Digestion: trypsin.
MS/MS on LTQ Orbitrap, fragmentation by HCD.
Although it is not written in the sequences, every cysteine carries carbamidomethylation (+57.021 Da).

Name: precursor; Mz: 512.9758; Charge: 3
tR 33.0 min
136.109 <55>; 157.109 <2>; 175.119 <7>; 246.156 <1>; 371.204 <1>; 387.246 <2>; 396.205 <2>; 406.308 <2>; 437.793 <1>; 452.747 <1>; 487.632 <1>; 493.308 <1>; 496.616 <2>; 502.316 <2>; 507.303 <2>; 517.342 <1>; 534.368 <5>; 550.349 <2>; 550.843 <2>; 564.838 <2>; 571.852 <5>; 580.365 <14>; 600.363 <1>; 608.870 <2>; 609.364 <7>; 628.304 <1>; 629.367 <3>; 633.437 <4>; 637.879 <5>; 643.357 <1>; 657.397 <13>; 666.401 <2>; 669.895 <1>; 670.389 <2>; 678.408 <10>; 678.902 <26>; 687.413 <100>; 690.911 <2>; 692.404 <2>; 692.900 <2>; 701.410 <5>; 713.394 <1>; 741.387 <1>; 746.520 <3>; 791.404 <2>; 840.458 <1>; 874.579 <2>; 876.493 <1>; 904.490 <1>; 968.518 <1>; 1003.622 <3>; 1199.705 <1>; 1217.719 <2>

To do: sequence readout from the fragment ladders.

The neutral mass calculated from the precursor m/z 512.9758 and charge 3+ is 1535.906 Da.

y series, read from the C-terminus, starting from water plus a proton (19.018):
y1 175.119: +156.101 = R
y2 246.156: +71.037 = A
y3 406.308: +160.152 = K(+32.06)
y4 534.368: +128.060 = Q
y5 633.437: +99.069 = V
y6 746.520: +113.083 = L/I
y7 874.579: +128.059 = Q
y8 1003.622: +129.043 = E
End of the y ladder to MH+: 533.29 = a gap, not read here

The b series is read from the N-terminus and starts from a proton (1.007):
b ion 791.404: +790.397 = a gap, not read here
b ion 904.490: +113.086 = L/I

So far the sequence reads [gap 533.29]EQLVQK(me2+4)AR, with masses in place of the unread parts. Leu and Ile weigh the same, so both are written L.

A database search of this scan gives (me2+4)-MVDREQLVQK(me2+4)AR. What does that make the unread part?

- (me2+4)-MVDR: calculated 533.293, observed 533.29
Total: 1535.906 Da calculated, 1535.906 Da from the precursor.

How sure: probable
Ion assignments:
175.119: y1
246.156: y2
406.308: y3
534.368: y4
633.437: y5
746.520: y6
874.579: y7
437.793: y7++
1003.622: y8
502.316: y8++
580.365: y9++
387.246: y9+++
637.879: y10++
687.413: y11++
791.404: b6
396.205: b6++
904.490: b7
452.747: b7++
157.109: y1-H2O
517.342: y4-NH3
493.308: y8-H2O++
571.852: y9-NH3++
629.367: y10-NH3++
678.408: y11-H2O++
678.902: y11-NH3++
136.109: a1
876.493: a7
507.303: precursor-NH3+++
371.204: internal-VDR